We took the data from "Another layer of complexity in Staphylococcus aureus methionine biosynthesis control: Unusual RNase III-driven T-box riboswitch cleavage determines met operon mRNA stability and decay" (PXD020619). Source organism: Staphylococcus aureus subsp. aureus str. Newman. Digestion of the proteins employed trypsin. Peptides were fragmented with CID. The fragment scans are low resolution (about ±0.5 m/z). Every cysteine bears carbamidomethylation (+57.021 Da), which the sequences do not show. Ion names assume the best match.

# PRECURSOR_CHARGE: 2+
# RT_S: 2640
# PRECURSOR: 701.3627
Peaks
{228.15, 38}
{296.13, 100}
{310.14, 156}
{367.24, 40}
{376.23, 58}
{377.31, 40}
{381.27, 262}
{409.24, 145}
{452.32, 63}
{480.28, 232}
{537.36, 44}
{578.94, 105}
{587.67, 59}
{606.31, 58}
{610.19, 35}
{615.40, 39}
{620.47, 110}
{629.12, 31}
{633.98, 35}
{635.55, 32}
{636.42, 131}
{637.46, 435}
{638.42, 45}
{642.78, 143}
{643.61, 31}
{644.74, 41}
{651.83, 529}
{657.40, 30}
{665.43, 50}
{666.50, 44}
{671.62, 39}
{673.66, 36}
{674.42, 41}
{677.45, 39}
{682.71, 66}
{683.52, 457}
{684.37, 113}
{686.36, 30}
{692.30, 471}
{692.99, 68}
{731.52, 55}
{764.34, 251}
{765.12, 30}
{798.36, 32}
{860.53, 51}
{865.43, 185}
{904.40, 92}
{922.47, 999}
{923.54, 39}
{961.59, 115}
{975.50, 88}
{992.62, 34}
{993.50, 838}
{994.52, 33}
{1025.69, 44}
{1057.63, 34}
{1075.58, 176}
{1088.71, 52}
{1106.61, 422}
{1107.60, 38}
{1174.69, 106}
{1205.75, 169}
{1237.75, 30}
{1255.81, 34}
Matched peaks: 296.13 = b3 | 381.27 = a4 | 409.24 = b4 | 452.32 = a5 | 480.28 = b5 | 537.36 = b6 | 606.31 = y5 | 620.47 = b7-H2O | 638.42 = b7 | 651.83 = y13++ | 677.45 = b8-H2O | 692.30 = precursor-H2O++ | 764.34 = y7 | 865.43 = y8 | 904.40 = y9-H2O | 922.47 = y9 | 923.54 = y9 isotope | 975.50 = y10-H2O | 993.50 = y10 | 994.52 = y10 isotope | 1025.69 = b11 | 1106.61 = y11 | 1107.60 = y11 isotope | 1205.75 = y12 | 1237.75 = b13-H2O
Rank 1: VPVIAGTGTNDTEK, 99%
Chemical formula: C59H100N16O23 | Mass error: -2.8 ppm | From protein: 4-hydroxy-tetrahydrodipicolinate synthase (dapA, A6QGU6) | Location: 73-86 | Protein's organism: Staphylococcus aureus | Measured neutral mass: 1400.711 Da | Order taken from the database: G8-T9, N10-D11, T12-K14